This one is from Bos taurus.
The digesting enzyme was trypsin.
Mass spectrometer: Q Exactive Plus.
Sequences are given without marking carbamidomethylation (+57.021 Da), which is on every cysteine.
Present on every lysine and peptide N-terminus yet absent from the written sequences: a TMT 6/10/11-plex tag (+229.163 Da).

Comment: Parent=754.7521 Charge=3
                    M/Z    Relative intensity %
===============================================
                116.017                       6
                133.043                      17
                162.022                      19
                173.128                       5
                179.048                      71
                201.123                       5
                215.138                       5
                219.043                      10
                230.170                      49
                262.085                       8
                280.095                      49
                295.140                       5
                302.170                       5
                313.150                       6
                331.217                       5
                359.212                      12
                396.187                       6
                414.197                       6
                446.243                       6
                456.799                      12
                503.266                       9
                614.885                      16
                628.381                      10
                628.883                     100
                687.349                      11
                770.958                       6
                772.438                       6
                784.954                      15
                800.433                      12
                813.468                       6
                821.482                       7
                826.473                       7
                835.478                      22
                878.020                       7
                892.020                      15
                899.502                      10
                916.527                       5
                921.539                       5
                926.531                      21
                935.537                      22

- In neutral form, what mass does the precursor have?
  2261.234 Da, calculated as (m/z − 1.00728) × 3.

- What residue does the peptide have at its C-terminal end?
  Residue: cysteine (C).

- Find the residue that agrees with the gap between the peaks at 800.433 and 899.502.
  The match is valine (V): gap 99.069, residue mass 99.068.

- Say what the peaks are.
  179.048  y1
280.095  y2
359.212  b1
446.243  b2
503.266  b3
687.349  b5
800.433  b6
899.502  b7
628.883  b8^2
784.954  b11^2
835.478  b12^2
892.020  b13^2
935.537  b14^2
262.085  y2-H2O
826.473  b12-H2O^2
926.531  b14-H2O^2
331.217  a1
772.438  a6
173.128  SL-CO internal
201.123  SL internal
215.138  TL internal
295.140  PSQ-H2O internal
302.170  TLS internal
313.150  PSQ internal
414.197  PSQT internal
133.043  imm. C(cam)
230.170  intact tag

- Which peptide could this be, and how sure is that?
  1. ESGPSLVKPSQTLSLTC (confidence 99%)